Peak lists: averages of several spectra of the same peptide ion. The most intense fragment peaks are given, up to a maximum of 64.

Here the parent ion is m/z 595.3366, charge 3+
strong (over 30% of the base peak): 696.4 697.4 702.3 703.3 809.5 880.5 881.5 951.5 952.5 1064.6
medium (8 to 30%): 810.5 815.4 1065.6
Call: QLSDYIIAALVEALHK (very likely, 90%)
PTMs: none | Elemental formula: C82H134N20O24 | Theoretical neutral mass: 1782.9880 Da | Bonds covered: 5 of 15 | Stretches of unproven order: Q1-I6, V11-K16
What each peak is:
y6+: 696.4
y7+ +L: 809.5
y8+ +A: 880.5
y9+ +A: 951.5
y10+ +I: 1064.6
b6-H2O+: 702.3
b7-H2O+: 815.4
y6+ 13C: 697.4
y7+ 13C: 810.5
y8+ 13C: 881.5
y9+ 13C: 952.5
y10+ 13C: 1065.6

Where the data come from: Species sampled: Zea mays. Fragmented using HCD. Fragment masses are of low resolution, good to about 0.5 m/z.